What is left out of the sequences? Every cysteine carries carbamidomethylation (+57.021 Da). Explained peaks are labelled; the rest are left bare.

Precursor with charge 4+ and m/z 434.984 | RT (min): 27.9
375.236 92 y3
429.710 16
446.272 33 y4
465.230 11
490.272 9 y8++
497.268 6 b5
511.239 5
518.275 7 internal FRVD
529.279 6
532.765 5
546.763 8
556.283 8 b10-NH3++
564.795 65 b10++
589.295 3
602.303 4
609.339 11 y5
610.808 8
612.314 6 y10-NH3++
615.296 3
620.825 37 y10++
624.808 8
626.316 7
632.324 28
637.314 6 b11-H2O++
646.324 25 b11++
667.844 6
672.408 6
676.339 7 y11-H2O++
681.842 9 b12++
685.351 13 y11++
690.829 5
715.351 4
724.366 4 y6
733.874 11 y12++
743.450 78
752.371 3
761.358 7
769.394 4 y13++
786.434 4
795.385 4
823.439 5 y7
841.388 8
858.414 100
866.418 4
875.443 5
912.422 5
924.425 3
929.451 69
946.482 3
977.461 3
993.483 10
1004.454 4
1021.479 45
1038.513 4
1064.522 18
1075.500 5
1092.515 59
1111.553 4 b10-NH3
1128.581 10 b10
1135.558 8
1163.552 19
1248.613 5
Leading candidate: AKAPENFRVDYAISR
Chance of being right: 0.99
Modified residues: none
Elemental formula: C77H121N23O23
Explained intensity: 38%
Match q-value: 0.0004
Neutral mass: 1735.907 Da
Stretches of unproven order: A1-K2, N6-F7, I13-R15

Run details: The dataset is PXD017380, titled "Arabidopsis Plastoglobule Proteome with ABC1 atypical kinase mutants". Source species: Arabidopsis thaliana. Sample details: strain: Col-0; time: 2.5 weeks growth; medium: soil, 16 hour photoperiod. The enzyme used for digestion was trypsin. The mass spectrometer used for acquisition was Q Exactive.